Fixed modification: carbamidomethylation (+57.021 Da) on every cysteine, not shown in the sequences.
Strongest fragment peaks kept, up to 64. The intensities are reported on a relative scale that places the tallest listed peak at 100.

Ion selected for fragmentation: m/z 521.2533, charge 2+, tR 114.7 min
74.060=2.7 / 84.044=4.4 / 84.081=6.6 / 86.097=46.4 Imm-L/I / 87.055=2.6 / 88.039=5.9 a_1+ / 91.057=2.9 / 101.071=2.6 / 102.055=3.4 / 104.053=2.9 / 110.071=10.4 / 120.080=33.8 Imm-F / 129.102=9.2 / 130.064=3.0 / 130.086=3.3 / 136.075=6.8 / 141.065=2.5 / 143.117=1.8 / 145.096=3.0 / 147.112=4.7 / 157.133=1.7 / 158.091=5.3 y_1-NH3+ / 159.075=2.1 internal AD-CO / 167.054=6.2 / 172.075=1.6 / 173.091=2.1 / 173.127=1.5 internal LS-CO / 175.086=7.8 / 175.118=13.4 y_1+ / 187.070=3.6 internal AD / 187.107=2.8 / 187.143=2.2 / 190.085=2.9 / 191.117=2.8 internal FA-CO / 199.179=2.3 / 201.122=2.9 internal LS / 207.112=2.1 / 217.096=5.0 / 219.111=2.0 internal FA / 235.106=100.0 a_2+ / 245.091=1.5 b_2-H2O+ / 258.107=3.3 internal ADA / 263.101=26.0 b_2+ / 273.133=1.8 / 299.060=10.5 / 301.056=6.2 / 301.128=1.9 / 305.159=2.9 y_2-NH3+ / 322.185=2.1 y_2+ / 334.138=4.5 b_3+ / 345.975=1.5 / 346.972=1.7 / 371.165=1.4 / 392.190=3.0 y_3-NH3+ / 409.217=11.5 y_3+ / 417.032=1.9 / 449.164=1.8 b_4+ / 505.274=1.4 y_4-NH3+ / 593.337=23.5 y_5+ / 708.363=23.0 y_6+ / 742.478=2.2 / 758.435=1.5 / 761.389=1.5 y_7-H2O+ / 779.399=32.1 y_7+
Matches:
- DFADALSFR, very strong
Modifications: none; Formula: C47H68N12O15; Explained intensity: 72%; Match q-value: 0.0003; Protein match: L-2-hydroxyglutarate dehydrogenase, mitochondrial (L2HGDH, A0A671X3U8); Neutral mass: 1040.492 Da; Residues whose order the peaks leave open: D1-F2, A5-L6

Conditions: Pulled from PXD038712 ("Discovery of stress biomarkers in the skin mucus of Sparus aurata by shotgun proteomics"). Taxonomy: Sparus aurata. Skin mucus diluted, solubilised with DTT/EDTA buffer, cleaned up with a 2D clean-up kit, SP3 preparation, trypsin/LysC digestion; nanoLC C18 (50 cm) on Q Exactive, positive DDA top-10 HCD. Recorded for this sample: material: skin mucus; treatment: hypoxia. Digestion: trypsin. Acquired on Q Exactive.